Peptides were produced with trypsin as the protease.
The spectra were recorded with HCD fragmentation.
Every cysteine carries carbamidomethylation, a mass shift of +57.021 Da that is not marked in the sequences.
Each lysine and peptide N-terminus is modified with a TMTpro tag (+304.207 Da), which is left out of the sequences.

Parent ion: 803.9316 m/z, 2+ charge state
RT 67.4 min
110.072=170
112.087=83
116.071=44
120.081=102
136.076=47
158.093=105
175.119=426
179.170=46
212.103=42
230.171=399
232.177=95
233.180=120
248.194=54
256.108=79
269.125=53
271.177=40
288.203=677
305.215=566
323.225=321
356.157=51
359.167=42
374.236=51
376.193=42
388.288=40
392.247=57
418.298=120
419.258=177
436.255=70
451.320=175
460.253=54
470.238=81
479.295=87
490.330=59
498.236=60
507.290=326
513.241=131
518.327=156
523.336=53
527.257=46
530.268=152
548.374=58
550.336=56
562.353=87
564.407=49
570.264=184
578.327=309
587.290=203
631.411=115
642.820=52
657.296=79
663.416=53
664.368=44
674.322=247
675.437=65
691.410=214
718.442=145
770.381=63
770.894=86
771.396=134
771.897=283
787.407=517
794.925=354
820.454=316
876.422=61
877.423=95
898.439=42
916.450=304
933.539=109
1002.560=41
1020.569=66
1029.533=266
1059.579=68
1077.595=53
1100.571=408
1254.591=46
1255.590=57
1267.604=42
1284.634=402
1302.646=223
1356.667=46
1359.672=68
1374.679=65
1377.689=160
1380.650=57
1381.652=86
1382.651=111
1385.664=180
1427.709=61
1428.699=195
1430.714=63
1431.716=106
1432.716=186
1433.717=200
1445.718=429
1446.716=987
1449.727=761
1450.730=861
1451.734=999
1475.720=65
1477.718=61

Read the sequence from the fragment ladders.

Given a precursor m/z of 803.9316 and a charge of 2+, the neutral mass equals 1605.849 Da.

Beginning at water plus a proton (19.018), read the y ions from the C-terminus:
y1 175.119: +156.101 = R
y? 376.193: +201.074 = a gap that fits N + S (order open)
y? 530.268: +154.075 = a gap that fits G + P (order open)
y? 587.290: +57.022 = G
y? 674.322: +87.032 = S
y? 787.407: +113.085 = L/I
y? 916.450: +129.043 = E
y? 1029.533: +113.083 = L/I
y? 1100.571: +71.038 = A
Beyond the last y ion, up to the whole peptide (MH+): 506.28 = a gap that fits A + M, or D + S, or T + T, after taking off the terminal +304.21 (order open)

Reading the b ions from the N-terminus, with a proton (1.007) as the start:
b? 507.290: +506.283 = a gap that fits A + M, or D + S, or T + T, after taking off the terminal +304.21 (order open)
b? 578.327: +71.037 = A
b? 691.410: +113.083 = L/I
b? 820.454: +129.044 = E
b? 933.539: +113.085 = L/I
b? 1020.569: +87.030 = S
b? 1077.595: +57.026 = G

These singly charged ions give only part of the sequence: [506.283 Da]ALELSG[154.075 Da][201.074 Da]R. L is written for L/I.

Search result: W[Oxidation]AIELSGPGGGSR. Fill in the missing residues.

506.283: [TMTpro]-W[Oxidation], 506.281 by calculation
154.075: PG, 154.074 by calculation
201.074: GGS, 201.075 by calculation
Total: 1605.844 Da calculated, 1605.849 Da from the precursor.

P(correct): 0.90
Identified fragments:
* 175.119 = y1 +R
* 376.193 = y4 +GGS
* 530.268 = y6 +PG
* 587.290 = y7 +G
* 674.322 = y8 +S
* 787.407 = y9 +L
* 916.450 = y10 +E
* 1029.533 = y11 +I
* 1100.571 = y12 +A
* 507.290 = b1 +W[Oxidation]
* 578.327 = b2 +A
* 691.410 = b3 +I
* 820.454 = b4 +E
* 933.539 = b5 +L
* 1020.569 = b6 +S
* 1077.595 = b7 +G
* 158.093 = y1-17
* 359.167 = y4-17
* 513.241 = y6-17
* 570.264 = y7-17
* 657.296 = y8-17
* 770.381 = y9-17
* 898.439 = y10-18
* 1002.560 = b6-18
* 1059.579 = b7-18
* 479.295 = a1
* 550.336 = a2
* 663.416 = a3
* 794.925 = parent-18^2+
* 212.103 = int(GPG)
* 269.125 = int(GPGG)
* 356.157 = int(PGGGS)
* 112.087 = imm. R-17
* 305.215 = cleaved tag